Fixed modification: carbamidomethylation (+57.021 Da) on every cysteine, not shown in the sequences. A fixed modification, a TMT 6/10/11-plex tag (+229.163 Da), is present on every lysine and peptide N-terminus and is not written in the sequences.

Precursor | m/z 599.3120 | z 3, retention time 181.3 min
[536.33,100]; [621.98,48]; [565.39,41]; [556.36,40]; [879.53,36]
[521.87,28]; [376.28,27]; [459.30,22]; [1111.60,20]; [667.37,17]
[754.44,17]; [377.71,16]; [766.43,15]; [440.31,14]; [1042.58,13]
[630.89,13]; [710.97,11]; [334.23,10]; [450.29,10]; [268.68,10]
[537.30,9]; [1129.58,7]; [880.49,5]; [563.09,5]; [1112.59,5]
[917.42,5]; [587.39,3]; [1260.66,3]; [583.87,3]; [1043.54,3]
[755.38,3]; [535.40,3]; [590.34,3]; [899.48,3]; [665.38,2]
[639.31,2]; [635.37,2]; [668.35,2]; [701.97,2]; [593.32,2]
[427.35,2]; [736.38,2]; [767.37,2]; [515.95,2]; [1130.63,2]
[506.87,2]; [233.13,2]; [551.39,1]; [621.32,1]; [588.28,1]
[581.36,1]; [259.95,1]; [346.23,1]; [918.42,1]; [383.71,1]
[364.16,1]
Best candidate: YLEMIYSMCK, probability 99%
Elemental formula: C75[13C]8H132N14[15N]2O21S3
Monoisotopic mass: 1794.9124 Da
Error: +1.0 ppm
Explained intensity: 93%
Bond coverage: 7 of 9
Source protein: Importin-7 (IPO7, O95373)
Residues: 714-723
Stretches of unproven order: Y1-E3
Labelled peaks: 376.28 y(1), 536.33 y(2), 268.68 y(2)²⁺, 667.37 y(3), 334.23 y(3)²⁺, 754.44 y(4), 377.71 y(4)²⁺, 917.42 y(5), 459.30 y(5)²⁺, 635.37 b(3), 766.43 b(4), 879.53 b(5), 440.31 b(5)²⁺, 1042.58 b(6), 521.87 b(6)²⁺, 1129.58 b(7), 565.39 b(7)²⁺, 1260.66 b(8), 630.89 b(8)²⁺, 710.97 b(9)²⁺, 899.48 y(5)-H2O, 450.29 y(5)-H2O²⁺, 1111.60 b(7)-H2O, 556.36 b(7)-H2O²⁺, 621.98 b(8)-H2O²⁺, 701.97 b(9)-H2O²⁺, 593.32 precursor-H2O³⁺, 537.30 y(2) M+1, 668.35 y(3) M+1, 755.38 y(4) M+1, 767.37 b(4) M+1, 880.49 b(5) M+1, 918.42 y(5) M+1, 1043.54 b(6) M+1, 1112.59 b(7)-H2O M+1, 1130.63 b(7) M+1

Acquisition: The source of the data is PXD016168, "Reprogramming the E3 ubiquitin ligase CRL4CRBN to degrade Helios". organism=Homo sapiens. Sample details: run type: fraction series; strain: Jurkat; material: cells; health: T-cell acute lymphoblastic leukemia cell line; time: 4 hours; tmt channels: vehicle (DMSO) x3, ALV1 1 µM, ALV2 1 µM; fraction: 3. Proteins were subjected to digestion with trypsin. Instrument and fragmentation method: Orbitrap Fusion Lumos, CID. Fragments were measured at unit resolution, so match them within 0.5 m/z.